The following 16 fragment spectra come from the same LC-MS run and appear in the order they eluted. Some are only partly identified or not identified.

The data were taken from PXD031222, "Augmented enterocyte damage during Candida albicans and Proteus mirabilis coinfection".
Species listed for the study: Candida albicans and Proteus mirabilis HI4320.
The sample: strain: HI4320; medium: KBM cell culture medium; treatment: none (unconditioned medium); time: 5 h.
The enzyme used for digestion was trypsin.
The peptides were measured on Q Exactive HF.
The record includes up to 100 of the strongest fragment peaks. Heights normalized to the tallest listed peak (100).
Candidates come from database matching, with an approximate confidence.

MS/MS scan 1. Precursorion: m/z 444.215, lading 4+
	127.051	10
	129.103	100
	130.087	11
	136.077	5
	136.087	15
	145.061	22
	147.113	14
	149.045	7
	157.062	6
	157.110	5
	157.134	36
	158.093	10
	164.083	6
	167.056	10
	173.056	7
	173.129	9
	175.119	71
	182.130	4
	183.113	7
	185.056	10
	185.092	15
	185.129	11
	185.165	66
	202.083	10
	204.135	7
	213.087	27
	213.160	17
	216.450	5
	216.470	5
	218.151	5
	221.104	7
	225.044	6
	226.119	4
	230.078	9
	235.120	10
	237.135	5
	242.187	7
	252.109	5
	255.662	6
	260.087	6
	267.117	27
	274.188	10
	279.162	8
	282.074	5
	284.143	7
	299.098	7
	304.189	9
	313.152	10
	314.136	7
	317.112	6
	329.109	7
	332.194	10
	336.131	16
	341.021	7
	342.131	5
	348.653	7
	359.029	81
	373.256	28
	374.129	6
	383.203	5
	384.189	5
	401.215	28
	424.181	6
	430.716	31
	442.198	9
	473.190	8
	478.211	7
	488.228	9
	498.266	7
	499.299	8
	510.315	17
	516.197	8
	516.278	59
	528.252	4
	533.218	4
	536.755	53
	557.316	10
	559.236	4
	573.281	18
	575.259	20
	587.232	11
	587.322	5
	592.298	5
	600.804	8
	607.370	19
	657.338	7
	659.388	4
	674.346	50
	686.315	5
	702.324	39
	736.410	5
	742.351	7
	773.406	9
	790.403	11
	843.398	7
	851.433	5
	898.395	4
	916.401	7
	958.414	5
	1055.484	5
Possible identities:
#1 SGDNSLKPDTSDRPER	confident
Backbone bonds with an ion: 11 of 15; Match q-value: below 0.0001
Annotated peaks: 175.119 = y1, 536.755 = y9++, 430.716 = y7++, 401.215 = y3, 145.061 = b2, 158.093 = y1-NH3, 557.316 = y4, 127.051 = b2-H2O, 488.228 = y8++, 279.162 = y4++, 600.804 = y10++, 516.197 = internal-PDTSD, 657.338 = y11++, 314.136 = internal-PDT, 742.351 = y6-NH3, 299.098 = internal-DNS-H2O, 843.398 = y7-NH3, 317.112 = internal-DNS, 374.129 = b4, 260.087 = b3, 384.189 = y3-NH3, 1055.484 = y9-NH3, 958.414 = y8-NH3, 157.110 = y1-H2O, 383.203 = y3-H2O

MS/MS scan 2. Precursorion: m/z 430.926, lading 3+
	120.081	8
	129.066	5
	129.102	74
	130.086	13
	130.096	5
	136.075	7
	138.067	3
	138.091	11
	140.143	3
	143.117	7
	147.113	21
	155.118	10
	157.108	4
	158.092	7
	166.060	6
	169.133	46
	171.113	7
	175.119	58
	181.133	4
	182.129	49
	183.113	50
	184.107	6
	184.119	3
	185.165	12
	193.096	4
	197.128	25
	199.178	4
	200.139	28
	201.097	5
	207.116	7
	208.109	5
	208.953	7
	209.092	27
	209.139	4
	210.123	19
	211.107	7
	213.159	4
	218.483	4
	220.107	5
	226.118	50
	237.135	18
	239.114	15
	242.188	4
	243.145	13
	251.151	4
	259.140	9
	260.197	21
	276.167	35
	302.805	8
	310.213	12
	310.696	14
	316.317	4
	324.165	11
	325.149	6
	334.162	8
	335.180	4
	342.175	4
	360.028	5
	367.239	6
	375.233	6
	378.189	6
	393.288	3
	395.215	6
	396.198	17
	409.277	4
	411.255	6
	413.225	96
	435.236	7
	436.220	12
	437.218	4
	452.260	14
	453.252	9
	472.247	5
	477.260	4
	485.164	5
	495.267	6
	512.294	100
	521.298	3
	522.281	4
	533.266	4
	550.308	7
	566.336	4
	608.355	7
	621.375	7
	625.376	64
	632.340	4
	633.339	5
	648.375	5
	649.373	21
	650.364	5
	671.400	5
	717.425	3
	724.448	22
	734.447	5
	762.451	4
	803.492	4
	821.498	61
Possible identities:
#1 QVNKPVIVHTR	confident
Backbone bonds with an ion: 8 of 10; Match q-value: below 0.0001
Annotated peaks: 512.294 = y4, 413.225 = y3, 625.376 = y5, 821.498 = y7, 175.119 = y1, 169.133 = internal-PV-CO, 276.167 = y2, 200.139 = a2, 197.128 = internal-PV, 724.448 = y6, 649.373 = b6-NH3, 210.123 = b2-H2O, 237.135 = internal-VH, 396.198 = y3-NH3, 239.114 = internal-HT, 452.260 = b4-H2O, 243.145 = internal-NK, 310.213 = internal-PVI, 185.165 = internal-VI-CO, 324.165 = b3-H2O, 259.140 = y2-NH3, 608.355 = y5-NH3, 211.107 = b2-NH3, 158.092 = y1-NH3, 207.116 = y3++, 395.215 = y3-H2O, 411.255 = y7++, 495.267 = y4-NH3, 325.149 = b3-NH3, 648.375 = b6-H2O, 213.159 = internal-VI, 157.108 = y1-H2O, 209.139 = internal-VH-CO, 762.451 = b7-NH3, 803.492 = y7-H2O, 342.175 = b3, 409.277 = internal-PVIV

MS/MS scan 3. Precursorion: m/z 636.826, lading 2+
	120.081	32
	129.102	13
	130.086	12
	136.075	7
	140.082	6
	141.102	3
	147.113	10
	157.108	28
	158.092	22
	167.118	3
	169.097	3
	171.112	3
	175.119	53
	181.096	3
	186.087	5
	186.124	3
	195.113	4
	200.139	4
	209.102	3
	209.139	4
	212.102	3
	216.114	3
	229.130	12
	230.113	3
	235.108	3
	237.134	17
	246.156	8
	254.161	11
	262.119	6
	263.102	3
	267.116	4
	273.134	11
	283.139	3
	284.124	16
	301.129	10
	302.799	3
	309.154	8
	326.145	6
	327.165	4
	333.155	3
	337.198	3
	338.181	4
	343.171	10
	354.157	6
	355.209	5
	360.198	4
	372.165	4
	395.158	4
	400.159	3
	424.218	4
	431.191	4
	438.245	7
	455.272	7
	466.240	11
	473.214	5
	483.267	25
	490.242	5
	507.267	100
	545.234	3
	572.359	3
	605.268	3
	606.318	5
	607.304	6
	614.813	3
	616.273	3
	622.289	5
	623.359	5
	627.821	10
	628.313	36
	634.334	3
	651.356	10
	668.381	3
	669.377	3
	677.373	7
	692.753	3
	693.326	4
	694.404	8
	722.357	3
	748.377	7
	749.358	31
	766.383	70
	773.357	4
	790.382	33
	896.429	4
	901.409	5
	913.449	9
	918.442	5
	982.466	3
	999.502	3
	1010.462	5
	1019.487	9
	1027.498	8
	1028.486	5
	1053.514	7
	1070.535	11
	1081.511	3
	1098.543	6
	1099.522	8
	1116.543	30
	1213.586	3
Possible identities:
#1 RPTQPADFNAR	confident
Backbone bonds with an ion: 10 of 10; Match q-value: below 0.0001
Annotated peaks: 507.267 = y4, 766.383 = b7, 175.119 = y1, 628.313 = parent-NH3++, 790.382 = y7, 120.081 = imm. F, 749.358 = b7-NH3, 1116.543 = y10, 157.108 = y1-H2O, 483.267 = b4, 158.092 = y1-NH3, 237.134 = b2-NH3, 284.124 = internal-PAD, 229.130 = y2-NH3, 254.161 = b2, 466.240 = b4-NH3, 343.171 = y3-NH3, 651.356 = b6, 627.821 = parent-H2O++, 913.449 = b8, 1019.487 = y9, 309.154 = internal-PTQ-H2O, 1027.498 = b9, 246.156 = y2, 1099.522 = y10-NH3, 748.377 = b7-H2O, 455.272 = a4, 262.119 = internal-FN, 1010.462 = b9-NH3, 622.289 = y5, 901.409 = y8-NH3, 355.209 = b3, 918.442 = y8, 623.359 = a6, 490.242 = y4-NH3, 186.087 = internal-NA, 773.357 = y7-NH3, 327.165 = internal-PTQ, 896.429 = b8-NH3, 424.218 = internal-PTQP, 360.198 = y3, 693.326 = y6, 338.181 = b3-NH3, 431.191 = internal-PADF, 545.234 = internal-PADFN, 212.102 = internal-TQ-H2O, 999.502 = a9, 1081.511 = b10-NH3, 235.108 = internal-DF-CO, 616.273 = internal-PADFNA, 169.097 = internal-PA, 230.113 = internal-TQ, 141.102 = internal-PA-CO, 333.155 = internal-FNA, 605.268 = y5-NH3, 634.334 = b6-NH3, 337.198 = b3-H2O, 263.102 = internal-DF

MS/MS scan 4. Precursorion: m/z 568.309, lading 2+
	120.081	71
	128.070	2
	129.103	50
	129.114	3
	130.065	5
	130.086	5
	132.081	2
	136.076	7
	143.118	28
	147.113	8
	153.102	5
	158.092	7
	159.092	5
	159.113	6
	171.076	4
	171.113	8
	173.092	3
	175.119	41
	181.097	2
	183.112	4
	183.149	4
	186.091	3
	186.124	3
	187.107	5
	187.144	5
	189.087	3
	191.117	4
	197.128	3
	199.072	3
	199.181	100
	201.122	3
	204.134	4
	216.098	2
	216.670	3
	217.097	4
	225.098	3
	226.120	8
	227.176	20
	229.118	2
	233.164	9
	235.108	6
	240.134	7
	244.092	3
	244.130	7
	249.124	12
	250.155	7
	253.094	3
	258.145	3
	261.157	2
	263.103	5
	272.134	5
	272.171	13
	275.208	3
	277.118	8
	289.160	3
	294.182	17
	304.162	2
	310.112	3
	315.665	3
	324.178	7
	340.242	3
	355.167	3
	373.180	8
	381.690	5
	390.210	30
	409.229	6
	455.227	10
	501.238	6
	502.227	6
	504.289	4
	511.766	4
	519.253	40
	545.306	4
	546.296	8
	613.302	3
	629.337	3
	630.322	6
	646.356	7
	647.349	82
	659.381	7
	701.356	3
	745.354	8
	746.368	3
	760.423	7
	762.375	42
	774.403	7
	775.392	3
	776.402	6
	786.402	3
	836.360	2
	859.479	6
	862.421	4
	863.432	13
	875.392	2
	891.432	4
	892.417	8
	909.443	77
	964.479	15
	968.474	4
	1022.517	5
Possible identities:
#1 LIFDKETNR	confident
Backbone bonds with an ion: 8 of 8; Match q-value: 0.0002
Annotated peaks: 199.181 = a2, 647.349 = y5, 909.443 = y7, 120.081 = imm. F, 762.375 = y6, 175.119 = y1, 519.253 = y4, 390.210 = y3, 227.176 = b2, 455.227 = y7++, 892.417 = y7-NH3, 373.180 = y3-NH3, 745.354 = y6-NH3, 324.178 = y5++, 240.134 = internal-KE-H2O, 244.130 = internal-DK, 158.092 = y1-NH3, 502.227 = y4-NH3, 630.322 = y5-NH3, 501.238 = y4-H2O, 235.108 = internal-FD-CO, 381.690 = y6++, 263.103 = internal-FD, 272.134 = y2-NH3, 891.432 = y7-H2O, 511.766 = y8++, 289.160 = y2, 629.337 = y5-H2O, 315.665 = y5-NH3++, 258.145 = internal-KE, 129.114 = imm. R, 216.098 = internal-TN

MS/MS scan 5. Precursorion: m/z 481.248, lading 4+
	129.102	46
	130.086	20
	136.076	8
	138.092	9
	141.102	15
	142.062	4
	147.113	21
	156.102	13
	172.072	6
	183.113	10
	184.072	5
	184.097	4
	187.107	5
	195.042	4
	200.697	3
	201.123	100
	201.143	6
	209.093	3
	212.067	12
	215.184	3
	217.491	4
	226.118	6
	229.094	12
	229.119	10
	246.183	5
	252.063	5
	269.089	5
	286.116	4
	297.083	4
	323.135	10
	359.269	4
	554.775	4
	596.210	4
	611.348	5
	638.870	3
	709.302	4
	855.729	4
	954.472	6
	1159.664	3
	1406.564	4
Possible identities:
#1 DLNNGVGGLKDNNHDLVK	fairly confident
Backbone bonds with an ion: 6 of 17; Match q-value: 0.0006
Annotated peaks: 201.123 = a2, 129.102 = y1-H2O, 147.113 = y1, 130.086 = y1-NH3, 229.094 = internal-NN, 229.119 = b2, 954.472 = y8, 172.072 = internal-NG, 611.348 = y5, 246.183 = y2, 286.116 = internal-NNG, 359.269 = y3

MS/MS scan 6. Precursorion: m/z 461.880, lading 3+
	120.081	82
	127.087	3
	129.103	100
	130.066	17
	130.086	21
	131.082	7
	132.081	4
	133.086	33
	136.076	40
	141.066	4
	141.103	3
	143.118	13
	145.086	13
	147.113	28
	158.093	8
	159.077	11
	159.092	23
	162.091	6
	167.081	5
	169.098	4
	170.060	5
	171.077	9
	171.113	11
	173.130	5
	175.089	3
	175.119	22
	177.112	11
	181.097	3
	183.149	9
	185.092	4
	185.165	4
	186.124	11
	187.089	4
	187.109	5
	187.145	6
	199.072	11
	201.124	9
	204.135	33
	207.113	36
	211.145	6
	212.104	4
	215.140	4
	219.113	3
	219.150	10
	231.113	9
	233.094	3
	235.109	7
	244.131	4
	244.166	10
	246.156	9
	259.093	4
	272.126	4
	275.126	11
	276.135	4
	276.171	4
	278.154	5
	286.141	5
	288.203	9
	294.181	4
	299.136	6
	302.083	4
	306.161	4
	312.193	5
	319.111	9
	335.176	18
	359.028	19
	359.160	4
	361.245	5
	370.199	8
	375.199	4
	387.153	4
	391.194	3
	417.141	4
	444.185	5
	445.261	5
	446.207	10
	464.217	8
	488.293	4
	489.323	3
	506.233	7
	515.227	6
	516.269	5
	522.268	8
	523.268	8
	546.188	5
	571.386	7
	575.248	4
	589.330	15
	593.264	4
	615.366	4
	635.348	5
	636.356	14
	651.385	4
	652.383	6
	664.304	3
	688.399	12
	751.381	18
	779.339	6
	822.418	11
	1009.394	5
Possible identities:
#1 VFKDDWEEMGK	confident
Backbone bonds with an ion: 7 of 10; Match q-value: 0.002
Annotated peaks: 129.103 = y1-H2O, 120.081 = imm. F, 204.135 = y2, 147.113 = y1, 159.092 = imm. W, 130.086 = y1-NH3, 335.176 = y3, 186.124 = y2-H2O, 219.150 = a2, 446.207 = y4-H2O, 464.217 = y4, 779.339 = y6, 187.109 = y2-NH3, 546.188 = internal-DDWE, 1009.394 = y8, 575.248 = y5-H2O, 417.141 = internal-DDW, 593.264 = y5
Likely also present: VADLFEAR/2 at m/z 460.75, with 171.113 = b2, 175.119 = y1, 246.156 = y2, 286.141 = b3, 375.199 = y3, 522.268 = y4, 635.348 = y5

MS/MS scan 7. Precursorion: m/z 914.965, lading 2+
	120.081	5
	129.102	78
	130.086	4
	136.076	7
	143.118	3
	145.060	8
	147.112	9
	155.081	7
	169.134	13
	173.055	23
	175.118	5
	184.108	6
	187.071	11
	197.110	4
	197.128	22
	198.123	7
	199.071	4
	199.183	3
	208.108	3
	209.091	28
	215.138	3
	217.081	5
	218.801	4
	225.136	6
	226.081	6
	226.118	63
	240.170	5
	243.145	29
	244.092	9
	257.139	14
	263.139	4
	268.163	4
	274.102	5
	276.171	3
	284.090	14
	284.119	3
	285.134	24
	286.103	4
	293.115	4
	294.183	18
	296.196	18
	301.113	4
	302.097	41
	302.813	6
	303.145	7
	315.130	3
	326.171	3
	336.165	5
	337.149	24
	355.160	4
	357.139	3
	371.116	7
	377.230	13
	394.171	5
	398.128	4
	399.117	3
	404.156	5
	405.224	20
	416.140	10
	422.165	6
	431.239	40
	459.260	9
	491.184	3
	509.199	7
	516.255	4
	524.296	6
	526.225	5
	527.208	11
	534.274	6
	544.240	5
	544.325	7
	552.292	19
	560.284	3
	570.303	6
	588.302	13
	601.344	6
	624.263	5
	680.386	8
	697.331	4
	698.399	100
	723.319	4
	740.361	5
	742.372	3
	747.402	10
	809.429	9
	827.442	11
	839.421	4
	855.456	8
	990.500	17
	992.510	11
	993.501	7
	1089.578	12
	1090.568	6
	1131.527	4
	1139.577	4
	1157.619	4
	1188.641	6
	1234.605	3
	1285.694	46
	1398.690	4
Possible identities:
#1 DGENKPVVYEPGIHFK	confident
Backbone bonds with an ion: 14 of 15; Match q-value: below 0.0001
Annotated peaks: 698.399 = y6, 129.102 = y1-H2O, 1285.694 = y11, 302.097 = b3, 431.239 = y3, 243.145 = internal-NK, 285.134 = internal-HF, 173.055 = b2, 197.128 = internal-PV, 405.224 = internal-PGIH, 552.292 = internal-PGIHF, 296.196 = internal-PVV, 294.183 = y2, 990.500 = y8, 257.139 = internal-HF-CO, 284.090 = b3-H2O, 169.134 = internal-PV-CO, 588.302 = internal-PVVYE, 1089.578 = y9, 827.442 = y7, 187.071 = internal-GE, 527.208 = b5-NH3, 416.140 = b4, 147.112 = y1, 244.092 = internal-EN, 809.429 = y7-H2O, 459.260 = internal-PVVY, 145.060 = a2, 136.076 = imm. Y, 155.081 = internal-PG, 544.325 = y4, 601.344 = y5, 226.081 = internal-EN-H2O, 1188.641 = y10, 624.263 = b6-NH3, 740.361 = b7, 526.225 = b5-H2O, 274.102 = a3, 120.081 = imm. F, 544.240 = b5, 723.319 = b7-NH3, 130.086 = y1-NH3, 398.128 = b4-H2O, 293.115 = internal-YE, 301.113 = internal-GEN, 1131.527 = b10, 839.421 = b8, 1398.690 = b13, 263.139 = internal-VY, 399.117 = b4-NH3, 276.171 = y2-H2O

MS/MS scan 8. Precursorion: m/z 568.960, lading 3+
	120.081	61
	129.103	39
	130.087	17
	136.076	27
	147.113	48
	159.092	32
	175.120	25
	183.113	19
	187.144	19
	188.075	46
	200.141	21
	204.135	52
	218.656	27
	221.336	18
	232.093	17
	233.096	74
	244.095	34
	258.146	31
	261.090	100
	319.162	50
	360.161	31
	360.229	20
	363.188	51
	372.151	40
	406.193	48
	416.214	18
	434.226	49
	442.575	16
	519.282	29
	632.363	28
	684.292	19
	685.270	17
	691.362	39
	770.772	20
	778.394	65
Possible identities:
#1 NEQVTELLSGSLASEK	fairly confident
Backbone bonds with an ion: 7 of 15; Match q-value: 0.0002
Annotated peaks: 778.394 = y8, 363.188 = y3, 434.226 = y4, 147.113 = y1, 372.151 = b3, 691.362 = y7, 129.103 = y1-H2O, 244.095 = b2, 258.146 = y2-H2O, 684.292 = b6-NH3, 416.214 = y4-H2O, 130.087 = y1-NH3, 232.093 = internal-SGS

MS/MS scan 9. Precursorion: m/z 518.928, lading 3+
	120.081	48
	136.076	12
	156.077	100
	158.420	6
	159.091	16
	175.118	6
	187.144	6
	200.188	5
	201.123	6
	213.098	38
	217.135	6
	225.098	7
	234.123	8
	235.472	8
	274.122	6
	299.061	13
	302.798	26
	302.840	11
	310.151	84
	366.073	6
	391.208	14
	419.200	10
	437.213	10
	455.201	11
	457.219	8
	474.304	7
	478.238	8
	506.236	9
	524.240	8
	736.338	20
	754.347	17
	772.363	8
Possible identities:
#1 EGIHSFTLVNFPGH	confident
Backbone bonds with an ion: 7 of 13; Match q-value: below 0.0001
Annotated peaks: 156.077 = y1, 310.151 = y3, 120.081 = imm. F, 213.098 = y2, 754.347 = b7-H2O, 437.213 = b4, 419.200 = b4-H2O, 506.236 = b5-H2O, 772.363 = b7, 457.219 = y4, 524.240 = b5, 225.098 = internal-HS

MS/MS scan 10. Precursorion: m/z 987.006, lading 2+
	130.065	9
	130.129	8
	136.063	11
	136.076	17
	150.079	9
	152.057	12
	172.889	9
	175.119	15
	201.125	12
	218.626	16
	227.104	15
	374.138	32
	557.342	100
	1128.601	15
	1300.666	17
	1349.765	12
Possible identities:
#1 LSPEM[Oxidation]VTANTLAGDPITAR	fairly confident
Backbone bonds with an ion: 5 of 18; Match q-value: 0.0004
Annotated peaks: 557.342 = y5, 374.138 = internal-PEM[Oxidation], 1300.666 = y13, 175.119 = y1, 227.104 = internal-PE, 1128.601 = y11, 201.125 = b2

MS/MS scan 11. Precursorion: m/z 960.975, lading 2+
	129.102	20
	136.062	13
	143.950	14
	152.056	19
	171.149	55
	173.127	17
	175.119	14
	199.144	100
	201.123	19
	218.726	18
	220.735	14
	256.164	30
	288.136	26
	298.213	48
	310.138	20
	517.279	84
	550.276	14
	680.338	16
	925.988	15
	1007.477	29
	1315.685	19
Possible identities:
#1 VVVVGMVDDPETYPMAAK	fairly confident
Backbone bonds with an ion: 5 of 17; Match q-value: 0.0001
Annotated peaks: 199.144 = b2, 517.279 = y5, 171.149 = a2, 298.213 = b3, 256.164 = internal-VVG, 1007.477 = y9, 288.136 = internal-VGM, 129.102 = y1-H2O, 201.123 = y2-NH3, 680.338 = y6

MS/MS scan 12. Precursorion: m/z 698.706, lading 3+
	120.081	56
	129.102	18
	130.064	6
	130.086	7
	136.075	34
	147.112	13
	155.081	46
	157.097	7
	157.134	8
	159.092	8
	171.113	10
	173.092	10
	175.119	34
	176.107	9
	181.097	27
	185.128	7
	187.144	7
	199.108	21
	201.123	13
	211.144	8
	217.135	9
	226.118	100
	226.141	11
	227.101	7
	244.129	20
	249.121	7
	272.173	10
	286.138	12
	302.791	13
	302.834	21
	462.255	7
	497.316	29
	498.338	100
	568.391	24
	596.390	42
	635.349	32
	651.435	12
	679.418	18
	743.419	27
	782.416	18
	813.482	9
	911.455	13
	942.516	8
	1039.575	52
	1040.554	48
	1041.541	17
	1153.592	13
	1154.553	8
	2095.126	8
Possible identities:
#1 RGVLAVM[Oxidation]PTIEEFPYTVR	fairly confident
Backbone bonds with an ion: 8 of 17; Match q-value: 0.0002
Annotated peaks: 120.081 = imm. F, 596.390 = b6, 136.075 = imm. Y, 175.119 = y1, 635.349 = y5, 497.316 = b5, 743.419 = b7, 568.391 = a6, 679.418 = b7-CH4SO, 782.416 = y6, 1153.592 = y9, 911.455 = y7, 462.255 = b9-H2O++

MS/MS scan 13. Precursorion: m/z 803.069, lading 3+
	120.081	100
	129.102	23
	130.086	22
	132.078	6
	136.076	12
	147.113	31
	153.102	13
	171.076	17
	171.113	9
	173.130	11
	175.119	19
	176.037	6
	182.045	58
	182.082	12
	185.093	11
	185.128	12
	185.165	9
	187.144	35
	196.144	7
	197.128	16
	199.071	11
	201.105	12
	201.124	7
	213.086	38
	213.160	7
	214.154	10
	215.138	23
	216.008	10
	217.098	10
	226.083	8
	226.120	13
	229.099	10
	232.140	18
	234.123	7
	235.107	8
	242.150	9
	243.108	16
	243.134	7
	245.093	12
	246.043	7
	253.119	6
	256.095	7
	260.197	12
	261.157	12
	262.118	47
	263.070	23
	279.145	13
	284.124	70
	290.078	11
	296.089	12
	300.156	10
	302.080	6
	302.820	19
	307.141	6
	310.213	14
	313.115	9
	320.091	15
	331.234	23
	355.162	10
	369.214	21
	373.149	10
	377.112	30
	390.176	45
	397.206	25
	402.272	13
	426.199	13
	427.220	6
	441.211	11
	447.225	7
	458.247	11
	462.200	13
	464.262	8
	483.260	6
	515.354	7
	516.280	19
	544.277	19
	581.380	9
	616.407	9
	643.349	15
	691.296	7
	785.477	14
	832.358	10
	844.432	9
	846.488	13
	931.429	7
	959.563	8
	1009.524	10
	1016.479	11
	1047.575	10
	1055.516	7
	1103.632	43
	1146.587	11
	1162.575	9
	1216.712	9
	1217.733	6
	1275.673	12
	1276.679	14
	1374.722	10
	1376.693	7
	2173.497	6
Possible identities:
#1 DM[Oxidation]GGLPDALFVIDAEHEHIAIK	confident
Backbone bonds with an ion: 12 of 21; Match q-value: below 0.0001
Annotated peaks: 120.081 = imm. F, 284.124 = internal-PDA, 147.113 = y1, 377.112 = b4, 397.206 = internal-LPDA, 129.102 = y1-H2O, 263.070 = b2, 331.234 = y3, 130.086 = y1-NH3, 544.277 = internal-PDALF, 643.349 = internal-PDALFV, 320.091 = b3, 1276.679 = y11 M+1, 426.199 = b5-CH4SO, 260.197 = y2, 1275.673 = y11, 1146.587 = y21++, 199.071 = b2-CH4SO, 300.156 = internal-DAL, 1047.575 = y9, 1374.722 = y12, 581.380 = y5, 1162.575 = y10, 313.115 = b4-CH4SO, 447.225 = internal-DALF, 256.095 = b3-CH4SO, 302.080 = b3-H2O
Likely also present: FNQIGSLTETLAAIK/2 at m/z 803.45, with 262.118 = b2, 390.176 = b3, 402.272 = y4, 515.354 = y5, 616.407 = y6, 846.488 = y8, 1103.632 = y11, 1216.712 = y12

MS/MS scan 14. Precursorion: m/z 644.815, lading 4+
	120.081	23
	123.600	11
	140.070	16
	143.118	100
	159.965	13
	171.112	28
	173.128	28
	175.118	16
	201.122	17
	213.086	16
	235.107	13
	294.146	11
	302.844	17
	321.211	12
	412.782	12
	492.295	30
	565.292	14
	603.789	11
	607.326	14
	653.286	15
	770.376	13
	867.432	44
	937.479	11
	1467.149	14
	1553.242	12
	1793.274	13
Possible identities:
#1 AVETVDFMTAHWAHLPYDFLGR	fairly confident
Backbone bonds with an ion: 6 of 21; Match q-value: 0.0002
Annotated peaks: 143.118 = a2, 867.432 = y7, 492.295 = y4, 171.112 = b2, 173.128 = internal-TV-CO, 120.081 = imm. F, 201.122 = internal-TV, 175.118 = y1, 607.326 = y5, 770.376 = y6

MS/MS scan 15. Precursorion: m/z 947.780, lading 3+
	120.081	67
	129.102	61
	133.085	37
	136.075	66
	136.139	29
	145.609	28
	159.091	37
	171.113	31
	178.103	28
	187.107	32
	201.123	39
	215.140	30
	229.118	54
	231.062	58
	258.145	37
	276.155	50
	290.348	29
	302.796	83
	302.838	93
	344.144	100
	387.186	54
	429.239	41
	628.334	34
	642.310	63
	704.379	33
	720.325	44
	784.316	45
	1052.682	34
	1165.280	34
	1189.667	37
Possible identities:
#1 DDILNAVAEMSVMDVVELITM[Oxidation]MEEK	tentative
#2 DDILNAVAEMSVMDVVELITMM[Oxidation]EEK	doubtful
The fragments leave the site open.
Annotated peaks, assuming the first: 344.144 = b3, 642.310 = b6, 129.102 = y1-H2O, 231.062 = b2, 387.186 = y3-H2O, 276.155 = y2, 784.316 = y6, 720.325 = y6-CH4SO, 258.145 = y2-H2O

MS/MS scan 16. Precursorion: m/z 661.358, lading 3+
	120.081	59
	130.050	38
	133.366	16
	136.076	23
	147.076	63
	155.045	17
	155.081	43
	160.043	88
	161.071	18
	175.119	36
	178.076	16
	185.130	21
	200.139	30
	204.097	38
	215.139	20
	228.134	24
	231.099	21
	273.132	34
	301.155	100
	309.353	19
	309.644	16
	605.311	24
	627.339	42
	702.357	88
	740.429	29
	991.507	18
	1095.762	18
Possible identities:
#1 RVEIEIQGTTEVVVQPGQ	fairly confident
Backbone bonds with an ion: 4 of 17; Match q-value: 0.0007
Annotated peaks: 147.076 = y1, 120.081 = b2-NH3++, 627.339 = b5, 204.097 = y2, 130.050 = y1-NH3, 740.429 = b6